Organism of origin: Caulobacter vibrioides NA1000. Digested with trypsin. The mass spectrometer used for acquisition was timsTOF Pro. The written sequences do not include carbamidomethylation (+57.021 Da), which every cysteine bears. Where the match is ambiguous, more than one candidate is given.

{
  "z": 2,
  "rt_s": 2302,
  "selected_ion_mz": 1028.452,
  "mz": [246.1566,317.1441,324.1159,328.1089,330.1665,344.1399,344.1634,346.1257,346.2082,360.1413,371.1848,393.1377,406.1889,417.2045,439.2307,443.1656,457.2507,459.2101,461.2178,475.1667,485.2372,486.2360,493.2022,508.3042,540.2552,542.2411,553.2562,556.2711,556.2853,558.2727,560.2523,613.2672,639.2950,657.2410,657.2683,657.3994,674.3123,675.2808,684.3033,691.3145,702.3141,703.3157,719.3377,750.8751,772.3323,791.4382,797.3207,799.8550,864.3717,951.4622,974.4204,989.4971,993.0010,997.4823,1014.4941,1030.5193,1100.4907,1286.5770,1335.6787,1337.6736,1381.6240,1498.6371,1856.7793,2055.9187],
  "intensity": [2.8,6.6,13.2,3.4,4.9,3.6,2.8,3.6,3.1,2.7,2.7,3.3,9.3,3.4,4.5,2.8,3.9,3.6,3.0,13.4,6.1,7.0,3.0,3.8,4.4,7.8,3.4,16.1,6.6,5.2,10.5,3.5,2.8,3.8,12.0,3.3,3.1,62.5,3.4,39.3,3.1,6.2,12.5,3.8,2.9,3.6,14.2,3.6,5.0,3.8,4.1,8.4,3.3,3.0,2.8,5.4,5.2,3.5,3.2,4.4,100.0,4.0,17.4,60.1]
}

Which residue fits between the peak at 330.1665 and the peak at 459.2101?
Measured gap 129.0436 versus residue mass 129.0426: a match to glutamate (E).

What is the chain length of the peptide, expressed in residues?
Peptide length = 18 residues.

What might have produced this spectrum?
  TVEETDPPSGVFDEFCAR, probability 99%

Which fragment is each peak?
y2 = 246.1566; b3 = 330.1665; int. ETD = 346.1257; int. EET = 360.1413; y3 = 406.1889; b4 = 459.2101; int. EETD = 475.1667; b5-H2O = 542.2411; y4 = 553.2562; b5 = 560.2523; b6-H2O = 657.2683; b6 = 675.2808; y12^2 = 691.3145; b7 = 772.3323; y6 = 797.3207; y9 = 1100.4907; y12 = 1381.6240

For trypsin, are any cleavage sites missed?
No site was missed.